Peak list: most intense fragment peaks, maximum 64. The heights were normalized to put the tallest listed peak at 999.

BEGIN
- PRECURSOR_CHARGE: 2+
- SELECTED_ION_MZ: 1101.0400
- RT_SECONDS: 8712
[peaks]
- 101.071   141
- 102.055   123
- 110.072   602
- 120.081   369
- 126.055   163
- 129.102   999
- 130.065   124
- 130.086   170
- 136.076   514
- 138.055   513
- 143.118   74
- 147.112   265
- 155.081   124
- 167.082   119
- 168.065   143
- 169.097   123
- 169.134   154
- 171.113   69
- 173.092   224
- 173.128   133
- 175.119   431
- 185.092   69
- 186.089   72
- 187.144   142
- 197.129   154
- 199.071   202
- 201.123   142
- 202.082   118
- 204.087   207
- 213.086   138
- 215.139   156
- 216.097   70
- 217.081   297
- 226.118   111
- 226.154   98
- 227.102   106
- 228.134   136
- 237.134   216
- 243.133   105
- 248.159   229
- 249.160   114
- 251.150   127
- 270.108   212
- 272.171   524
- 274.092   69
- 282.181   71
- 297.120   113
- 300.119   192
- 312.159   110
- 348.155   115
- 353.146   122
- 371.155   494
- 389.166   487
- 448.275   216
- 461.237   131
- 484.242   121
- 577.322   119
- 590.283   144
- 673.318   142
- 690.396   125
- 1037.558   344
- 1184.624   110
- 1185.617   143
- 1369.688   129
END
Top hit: ATDTINSQGQFPSYLETVTK with an M+1 precursor, probability 60% / ATDTIN[Deamidated]SQGQFPSYLETVTK, probability 20% / ATDTINSQ[Deamidated]GQFPSYLETVTK, probability 10%
Protein: Dynein axonemal assembly factor 5 (DNAAF5, Q86Y56)
Position in protein: 636-655
Neutral mass: 2200.065 Da (M+1 peak)
Marked peaks under the best match:
147.112,y1
248.159,y2
448.275,y4
577.322,y5
690.396,y6
1037.558,y9
1184.624,y10
1369.688,y12
173.092,b2
389.166,b4
129.102,y1-H2O
130.086,y1-NH3
155.081,b2-H2O
270.108,b3-H2O
371.155,b4-H2O
484.242,b5-H2O
348.155,PSY internal
461.237,PSYL internal
590.283,PSYLE internal
101.071,imm. Q
102.055,imm. E
120.081,imm. F
136.076,imm. Y
1185.617,y10 13C

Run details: Material from Homo sapiens was analysed. The proteins were cleaved with trypsin. Fragmentation technique: HCD.